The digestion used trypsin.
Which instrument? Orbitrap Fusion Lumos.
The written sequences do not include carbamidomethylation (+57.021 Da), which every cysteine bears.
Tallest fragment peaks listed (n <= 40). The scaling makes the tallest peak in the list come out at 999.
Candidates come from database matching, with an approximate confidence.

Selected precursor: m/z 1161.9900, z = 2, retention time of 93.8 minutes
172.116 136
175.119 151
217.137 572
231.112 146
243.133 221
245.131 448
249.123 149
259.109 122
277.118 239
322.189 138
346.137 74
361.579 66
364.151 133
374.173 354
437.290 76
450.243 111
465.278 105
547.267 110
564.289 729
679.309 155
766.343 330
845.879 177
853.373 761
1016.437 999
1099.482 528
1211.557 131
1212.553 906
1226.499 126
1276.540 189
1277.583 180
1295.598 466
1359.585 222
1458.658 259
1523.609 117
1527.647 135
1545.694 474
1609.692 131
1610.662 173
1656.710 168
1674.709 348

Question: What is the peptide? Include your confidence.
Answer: MLEFESYM[Oxidation]LM[Oxidation]YSSDNQFR
Confidence: very high, 99%

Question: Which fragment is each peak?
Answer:
m/z 1016.437: y8
m/z 1212.553: y10-CH4SO
m/z 853.373: y7
m/z 564.289: y4
m/z 217.137: a2
m/z 245.131: b2
m/z 374.173: b3
m/z 766.343: y6
m/z 277.118: int(EF)
m/z 1359.585: y11-CH4SO
m/z 243.133: int(LE)
m/z 1276.540: y10
m/z 679.309: y5
m/z 175.119: y1
m/z 249.123: int(EF-CO)
m/z 322.189: y2
m/z 364.151: int(FES)
m/z 1609.692: y13-CH4SO
m/z 259.109: int(EF-H2O)
m/z 450.243: y3
m/z 547.267: y4-NH3
m/z 346.137: int(FES-H2O)

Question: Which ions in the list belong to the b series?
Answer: b2 and b3.

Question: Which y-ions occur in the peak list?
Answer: y1, y2, y3, y4, y5, y6, y7, y8 and y10.